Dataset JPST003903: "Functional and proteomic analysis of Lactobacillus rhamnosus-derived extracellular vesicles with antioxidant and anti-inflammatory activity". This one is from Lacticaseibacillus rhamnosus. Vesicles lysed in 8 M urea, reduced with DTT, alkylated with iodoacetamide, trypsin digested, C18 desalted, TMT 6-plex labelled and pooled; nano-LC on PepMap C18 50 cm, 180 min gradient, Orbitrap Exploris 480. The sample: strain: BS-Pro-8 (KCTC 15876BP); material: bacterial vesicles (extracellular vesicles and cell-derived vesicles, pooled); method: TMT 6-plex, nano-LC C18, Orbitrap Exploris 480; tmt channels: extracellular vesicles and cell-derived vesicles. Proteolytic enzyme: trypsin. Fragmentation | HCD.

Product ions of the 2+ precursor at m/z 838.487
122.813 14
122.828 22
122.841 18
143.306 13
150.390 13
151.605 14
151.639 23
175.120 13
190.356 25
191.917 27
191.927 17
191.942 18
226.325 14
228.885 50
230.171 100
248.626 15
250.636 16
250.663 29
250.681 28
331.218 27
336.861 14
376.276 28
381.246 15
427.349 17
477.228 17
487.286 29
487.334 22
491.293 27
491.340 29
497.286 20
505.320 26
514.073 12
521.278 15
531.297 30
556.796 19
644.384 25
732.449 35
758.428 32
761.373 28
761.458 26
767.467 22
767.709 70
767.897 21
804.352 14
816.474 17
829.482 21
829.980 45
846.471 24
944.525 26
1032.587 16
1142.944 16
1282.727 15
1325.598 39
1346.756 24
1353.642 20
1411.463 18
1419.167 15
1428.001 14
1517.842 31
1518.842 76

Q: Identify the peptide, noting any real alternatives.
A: (tmt)-TAELNSVLNEK(tmt)
How sure: 99%

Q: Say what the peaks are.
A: 376.276 y1; 505.320 y2; 732.449 y4; 1032.587 y7; 331.218 b1; 531.297 b3; 644.384 b4; 758.428 b5; 944.525 b7; 829.482 parent-H2O++; 829.980 parent-NH3++; 230.171 intact tag

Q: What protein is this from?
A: Aminopeptidase (BWR10_11220, A0AAX0K0U3), residues 168 to 178 (other genes whose proteins hold it: 3).

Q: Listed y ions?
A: y1, y2, y4 and y7.